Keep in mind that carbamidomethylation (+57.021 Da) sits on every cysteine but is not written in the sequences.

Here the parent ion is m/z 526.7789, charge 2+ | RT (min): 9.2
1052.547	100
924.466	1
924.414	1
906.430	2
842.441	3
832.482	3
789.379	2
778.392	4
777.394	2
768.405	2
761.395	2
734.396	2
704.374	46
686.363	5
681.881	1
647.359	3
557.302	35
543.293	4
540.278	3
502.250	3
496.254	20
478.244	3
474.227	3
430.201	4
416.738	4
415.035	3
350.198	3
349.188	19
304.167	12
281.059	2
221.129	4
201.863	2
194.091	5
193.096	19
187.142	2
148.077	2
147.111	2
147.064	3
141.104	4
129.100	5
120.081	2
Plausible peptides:
1) KYGSANVWK (prob. 80%)
2) none of these (prob. 20%)
Precursor neutral mass: 1051.543 Da
Fragment assignments:
y1 147.111
b3 349.188
y6-H2O 686.363
y6 704.374
y7 761.395
b8 906.430
y8 924.466
precursor 1052.547

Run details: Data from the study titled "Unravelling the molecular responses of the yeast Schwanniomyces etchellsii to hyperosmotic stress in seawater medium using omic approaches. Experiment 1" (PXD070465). Conditions of this sample: organism: Schwanniomyces etchellsii; strain: CECT 11406; material: yeast cells. Proteolysis was carried out with trypsin. These spectra were measured on TripleTOF 6600+.